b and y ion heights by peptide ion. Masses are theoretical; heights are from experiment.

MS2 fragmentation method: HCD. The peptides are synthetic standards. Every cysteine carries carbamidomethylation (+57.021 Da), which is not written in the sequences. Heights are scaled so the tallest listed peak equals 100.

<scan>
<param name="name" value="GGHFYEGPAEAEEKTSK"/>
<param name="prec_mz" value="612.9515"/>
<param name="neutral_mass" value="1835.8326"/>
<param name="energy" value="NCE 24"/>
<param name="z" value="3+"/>
<productMz>147.1128 232.1474 234.1448 252.1091 296.6687 335.1925 361.1900 374.6561 396.7085 399.1775 423.1825 458.7010 461.2298 463.2875 523.2224 545.2748 558.7409 562.2408 573.7855 592.3301 623.2622 638.3068 691.2834 719.8384 721.3727 748.3049 792.4098 793.3727 802.3548 845.8708 916.3948 921.4524 992.4895 1045.4374</productMz>
<int>20 3 11 88 4 19 11 7 62 39 51 58 40 18 76 41 33 20 72 30 17 38 32 82 53 49 68 100 12 10 23 33 12 16</int>
<assignment>"y1+" "y4++" "y2+" "b3+" "y5++" "y3+" "y6++" "b7++" "y7++" "b4+" "b8++" "b9++" "y8++" "y4+" "b10++" "y10++" "b11++" "b5+" "y11++" "y5+" "b12++" "y12++" "b6+" "y13++" "y6+" "b7+" "y7+" "y14++" "b15++" "b16++" "b9+" "y8+" "y9+" "b10+"</assignment>
</scan>

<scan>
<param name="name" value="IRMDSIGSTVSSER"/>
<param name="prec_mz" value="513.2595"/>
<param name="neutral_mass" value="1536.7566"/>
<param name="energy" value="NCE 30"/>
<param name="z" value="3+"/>
<productMz>175.1190 201.1201 289.1506 304.1616 387.2024 391.1936 478.2256 516.2599 577.2940 603.2919 678.3417 682.3297 716.3760 765.3737 773.3975 822.3952 860.4294 961.4772</productMz>
<int>15 6 2 3 2 12 100 8 35 45 16 13 22 8 21 17 5 8</int>
<assignment>"y1+" "b3++" "y5++" "y2+" "b7++" "y3+" "y4+" "b4+" "y5+" "b5+" "y6+" "b13++" "b6+" "y7+" "b7+" "y8+" "b8+" "b9+"</assignment>
</scan>

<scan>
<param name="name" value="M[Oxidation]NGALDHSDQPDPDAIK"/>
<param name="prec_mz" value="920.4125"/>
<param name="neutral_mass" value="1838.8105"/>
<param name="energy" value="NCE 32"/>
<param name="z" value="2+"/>
<productMz>147.1128 260.1969 262.0856 319.1071 331.2340 390.1442 503.2282 543.2195 543.3137 649.2593 755.3934 790.8177 846.8948 883.4520 957.3730 998.4789 1222.5698 1297.5114 1337.5968 1450.6809</productMz>
<int>19 15 11 11 23 12 4 6 100 5 17 8 6 5 9 9 12 33 15 6</int>
<assignment>"y1+" "y2+" "b2+" "b3+" "y3+" "b4+" "b5+" "b10++" "y5+" "b12++" "y7+" "b15++" "y16++" "y8+" "b9+" "y9+" "y11+" "b12+" "y12+" "y13+"</assignment>
</scan>

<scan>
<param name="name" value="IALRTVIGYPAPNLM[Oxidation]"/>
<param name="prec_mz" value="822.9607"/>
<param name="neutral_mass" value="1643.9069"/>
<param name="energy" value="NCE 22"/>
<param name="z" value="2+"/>
<productMz>166.0532 279.1373 490.2330 654.4297 658.3229 683.8957 740.4377 767.5138 878.4077 987.5986 1155.6885 1366.7842</productMz>
<int>31 8 100 7 49 7 19 27 17 48 77 7</int>
<assignment>"y1+" "y2+" "y4+" "b6+" "y6+" "b13++" "b14++" "b7+" "y8+" "b9+" "b11+" "b13+"</assignment>
</scan>

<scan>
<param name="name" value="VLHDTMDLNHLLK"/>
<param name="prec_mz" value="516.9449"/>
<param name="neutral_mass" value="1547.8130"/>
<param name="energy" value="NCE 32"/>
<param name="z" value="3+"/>
<productMz>147.1128 187.1441 213.1598 255.6736 260.1969 312.6950 349.1705 350.2187 369.2371 373.2809 406.6840 426.7505 465.2456 492.2708 510.3398 520.2475 542.7946 566.2933 588.7770 600.3081 624.3828 645.3190 668.8375 697.3338 701.8610 725.3796 737.4669 812.3607 852.4938 925.4448 983.5342 1039.4877 1084.5819 1199.6089</productMz>
<int>78 2 21 17 36 11 2 38 29 26 11 6 15 12 37 2 9 21 41 28 46 15 100 8 2 12 25 41 38 7 12 22 16 17</int>
<assignment>"y1+" "y3++" "b2+" "y4++" "y2+" "y5++" "b6++" "b3+" "y6++" "y3+" "b7++" "y7++" "b4+" "y8++" "y4+" "b9++" "y9++" "b5+" "b10++" "y10++" "y5+" "b11++" "y11++" "b6+" "b12++" "y12++" "y6+" "b7+" "y7+" "b8+" "y8+" "b9+" "y9+" "y10+"</assignment>
</scan>

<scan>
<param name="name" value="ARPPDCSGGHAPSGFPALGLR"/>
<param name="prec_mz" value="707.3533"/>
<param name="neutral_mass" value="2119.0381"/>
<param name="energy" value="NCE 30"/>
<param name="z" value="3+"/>
<productMz>175.1190 228.1455 313.7029 345.2245 449.6954 507.7902 518.2249 537.2780 543.3087 553.7435 602.2698 611.8382 626.3984 645.7858 668.8597 674.2966 747.8307 773.4669 784.3406 792.3910 830.4883 831.8757 849.9045 898.3836 917.5203 946.9572 1014.5731 1035.4425 1085.6102 1106.4796</productMz>
<int>4 9 3 2 2 25 97 6 6 80 5 2 25 3 1 4 7 2 2 3 9 2 2 18 13 15 100 9 14 19</int>
<assignment>"y1+" "b2+" "y6++" "y3+" "b9++" "y10++" "b10++" "b5+" "y11++" "b11++" "b12++" "y12++" "y6+" "b13++" "y14++" "b14++" "b15++" "y7+" "b7+" "y16++" "y8+" "b17++" "y17++" "b9+" "y9+" "y19++" "y10+" "b10+" "y11+" "b11+"</assignment>
</scan>

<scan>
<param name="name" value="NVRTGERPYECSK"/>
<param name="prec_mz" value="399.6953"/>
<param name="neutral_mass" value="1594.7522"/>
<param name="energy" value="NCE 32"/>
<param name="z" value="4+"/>
<productMz>147.1128 234.1448 394.1755 461.5542 494.5770 523.2181 563.2533 613.7772 686.2814 783.3342 910.4854</productMz>
<int>45 51 100 78 72 25 62 38 13 24 9</int>
<assignment>"y1+" "y2+" "y3+" "y11+++" "y12+++" "y4+" "y9++" "y10++" "y5+" "y6+" "b8+"</assignment>
</scan>

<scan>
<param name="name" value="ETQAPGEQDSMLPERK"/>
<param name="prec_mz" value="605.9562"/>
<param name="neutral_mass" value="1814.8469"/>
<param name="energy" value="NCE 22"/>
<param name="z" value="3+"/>
<productMz>231.0975 359.1561 430.1932 430.7366 488.2500 552.2793 616.8006 645.3113 693.8377 729.3563 793.3856 860.4658</productMz>
<int>2 2 3 1 1 1 1 4 100 20 8 1</int>
<assignment>"b2+" "b3+" "b4+" "y7++" "y8++" "y9++" "y10++" "y11++" "y12++" "y13++" "y14++" "y7+"</assignment>
</scan>

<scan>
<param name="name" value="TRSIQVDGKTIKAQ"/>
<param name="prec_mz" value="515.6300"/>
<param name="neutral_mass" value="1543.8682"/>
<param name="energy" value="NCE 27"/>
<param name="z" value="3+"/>
<productMz>147.0764 218.1135 229.6397 258.1561 280.6738 293.6690 343.2032 344.7213 345.1881 346.2085 373.2320 400.7167 429.2274 430.7455 458.2722 459.2926 480.2797 493.2749 543.7988 544.3090 560.3402 586.3307 600.3408 600.8510 644.3670 664.3882 685.3992 688.4352 699.9068 745.4567 800.4261 857.4476 860.4836 959.5520 985.5425 1086.5902 1199.6743 1200.6947</productMz>
<int>46 21 1 3 3 24 3 8 2 17 100 4 1 14 24 21 10 4 15 8 68 49 8 5 6 17 18 4 29 11 66 13 13 4 3 1 1 1</int>
<assignment>"y1+" "y2+" "b4++" "b2+" "y5++" "b5++" "b6++" "y6++" "b3+" "y3+" "y7++" "b7++" "b8++" "y8++" "b4+" "y4+" "y9++" "b9++" "b10++" "y10++" "y5+" "b5+" "b11++" "y11++" "y12++" "b12++" "b6+" "y6+" "b13++" "y7+" "b7+" "b8+" "y8+" "y9+" "b9+" "b10+" "b11+" "y11+"</assignment>
</scan>

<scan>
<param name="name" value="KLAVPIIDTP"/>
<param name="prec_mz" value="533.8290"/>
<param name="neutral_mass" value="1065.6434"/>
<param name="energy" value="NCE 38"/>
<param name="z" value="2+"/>
<productMz>116.0706 217.1183 242.1863 255.1759 311.7180 313.2234 332.1452 412.2918 476.2973 509.3446 622.4286 655.3661 735.5127 850.5397 951.5873</productMz>
<int>100 24 4 1 1 4 1 28 1 6 18 1 4 7 1</int>
<assignment>"y1+" "y2+" "b2+" "b5++" "b6++" "b3+" "y3+" "b4+" "b9++" "b5+" "b6+" "y6+" "b7+" "b8+" "b9+"</assignment>
</scan>

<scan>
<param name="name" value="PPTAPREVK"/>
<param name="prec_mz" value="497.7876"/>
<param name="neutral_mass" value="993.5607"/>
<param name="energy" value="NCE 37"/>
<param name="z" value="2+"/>
<productMz>147.1128 195.1128 246.1812 296.1605 350.2110 367.1976 375.2007 400.7349 424.7349 449.2613 628.3777 699.4148 800.4625 897.5153</productMz>
<int>19 5 6 2 2 3 2 3 2 55 27 33 69 100</int>
<assignment>"y1+" "b2+" "y2+" "b3+" "y6++" "b4+" "b7++" "y7++" "b8++" "y8++" "y5+" "y6+" "y7+" "y8+"</assignment>
</scan>

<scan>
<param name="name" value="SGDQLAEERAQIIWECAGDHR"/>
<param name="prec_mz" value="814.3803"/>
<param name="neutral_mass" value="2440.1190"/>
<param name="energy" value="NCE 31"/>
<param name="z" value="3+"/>
<productMz>145.0608 175.1190 260.0877 312.1779 358.1507 388.1463 484.2263 501.2303 515.7116 529.2491 555.2634 572.2675 593.2784 649.8204 715.2940 799.4021 806.3940 844.3366 870.9153 935.4366 970.9552 986.4537 1027.4973 1030.4159 1057.4908 1091.5265 1143.5000 1185.5494 1256.5841 1298.6335 1411.7175</productMz>
<int>8 29 16 100 4 17 12 12 4 3 11 4 11 10 25 6 12 28 8 17 35 4 17 38 4 4 11 12 4 11 9</int>
<assignment>"b2+" "y1+" "b3+" "y2+" "y6++" "b4+" "y4+" "b5+" "y8++" "b10++" "y5+" "b6+" "b11++" "b12++" "y6+" "b14++" "y13++" "y7+" "y14++" "y15++" "y16++" "b9+" "y17++" "y8+" "b10+" "y18++" "y9+" "b11+" "y10+" "b12+" "b13+"</assignment>
</scan>

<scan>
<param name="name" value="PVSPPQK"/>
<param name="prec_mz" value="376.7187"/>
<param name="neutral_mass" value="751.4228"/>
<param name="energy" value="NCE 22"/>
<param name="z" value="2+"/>
<productMz>147.1128 197.1284 284.1605 372.2242 469.2769 556.3090 655.3774</productMz>
<int>20 34 5 7 21 100 20</int>
<assignment>"y1+" "b2+" "b3+" "y3+" "y4+" "y5+" "y6+"</assignment>
</scan>